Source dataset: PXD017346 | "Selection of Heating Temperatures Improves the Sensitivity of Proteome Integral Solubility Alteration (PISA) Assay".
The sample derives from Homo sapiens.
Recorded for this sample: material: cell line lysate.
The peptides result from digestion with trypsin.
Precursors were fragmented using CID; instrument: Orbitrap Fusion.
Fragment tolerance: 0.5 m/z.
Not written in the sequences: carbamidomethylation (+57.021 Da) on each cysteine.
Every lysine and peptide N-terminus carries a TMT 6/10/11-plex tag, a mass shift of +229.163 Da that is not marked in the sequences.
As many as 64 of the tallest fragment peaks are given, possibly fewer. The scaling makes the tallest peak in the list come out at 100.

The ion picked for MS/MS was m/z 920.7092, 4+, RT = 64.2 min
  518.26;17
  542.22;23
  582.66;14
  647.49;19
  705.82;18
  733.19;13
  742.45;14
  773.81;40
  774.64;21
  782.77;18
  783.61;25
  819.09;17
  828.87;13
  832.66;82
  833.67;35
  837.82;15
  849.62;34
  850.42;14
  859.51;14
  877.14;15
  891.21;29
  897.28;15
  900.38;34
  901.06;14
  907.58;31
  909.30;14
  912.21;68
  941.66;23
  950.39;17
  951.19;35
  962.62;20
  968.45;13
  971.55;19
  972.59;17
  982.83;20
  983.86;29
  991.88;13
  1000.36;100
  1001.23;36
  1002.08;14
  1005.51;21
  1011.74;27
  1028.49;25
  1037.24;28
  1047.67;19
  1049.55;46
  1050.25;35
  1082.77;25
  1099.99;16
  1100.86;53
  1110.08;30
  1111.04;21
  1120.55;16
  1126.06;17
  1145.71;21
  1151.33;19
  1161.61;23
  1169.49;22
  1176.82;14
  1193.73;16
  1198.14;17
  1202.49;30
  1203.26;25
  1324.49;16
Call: YWSQQIEESTTVVTTQSAEVGAAETTLTELR plus a sodium ion in place of a proton (+21.982 Da), site not determined
Posterior probability: 0.40
Peak assignments:
| m/z | ion |
|---|---|
| 518.26 | y4 |
| 849.62 | y16++ |
| 900.38 | y17++ |
| 950.39 | y18++ |
| 962.62 | y8 |
| 1000.36 | y19++ |
| 1049.55 | y20++ |
| 1099.99 | y21++ or b17++ |
| 1161.61 | y11 |